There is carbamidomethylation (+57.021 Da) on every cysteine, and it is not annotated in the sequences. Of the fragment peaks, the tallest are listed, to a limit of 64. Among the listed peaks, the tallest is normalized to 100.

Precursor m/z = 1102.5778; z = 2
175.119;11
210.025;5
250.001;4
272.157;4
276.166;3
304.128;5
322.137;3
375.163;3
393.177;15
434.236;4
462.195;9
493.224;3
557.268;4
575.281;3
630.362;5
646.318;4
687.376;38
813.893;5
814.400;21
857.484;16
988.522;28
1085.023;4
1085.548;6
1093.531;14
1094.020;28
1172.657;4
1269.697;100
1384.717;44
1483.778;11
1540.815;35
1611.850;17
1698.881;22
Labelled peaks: [(175.119, "y1"), (276.166, "y2"), (434.236, "y4"), (630.362, "y6"), (687.376, "y7"), (857.484, "y9"), (988.522, "y10"), (1172.657, "y12"), (1269.697, "y13"), (1384.717, "y14"), (1483.778, "y15"), (1540.815, "y16"), (1611.850, "y17"), (1698.881, "y18"), (272.157, "b3"), (575.281, "b6-H2O"), (646.318, "b7-H2O"), (304.128, "int. ASY-H2O"), (322.137, "int. ASY"), (393.177, "int. ASYA")]
Top hit: IASYASAGVDPAIMGIGPVSATR
Conf.: high, 99%
Other possibilities: none found
PTMs: none
Monoisotopic mass: 2203.1307 Da
Precursor error: +4.7 ppm
Taxon: Pseudomonas aeruginosa
Measured neutral mass: 2203.141 Da
Residues the ladder does not order: I1-S3, Y4-A5, A12-I13, G15-I16, P18-V19, S20-A21

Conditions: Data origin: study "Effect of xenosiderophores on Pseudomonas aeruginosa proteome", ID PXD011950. Derived from Pseudomonas aeruginosa PAO1. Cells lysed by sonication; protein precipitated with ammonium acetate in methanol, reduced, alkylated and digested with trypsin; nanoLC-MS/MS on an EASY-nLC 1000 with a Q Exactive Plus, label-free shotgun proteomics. Sample conditions: strain: PAO1; material: cell lysate; medium: iron-starvation medium. The peptides come from proteins digested with trypsin.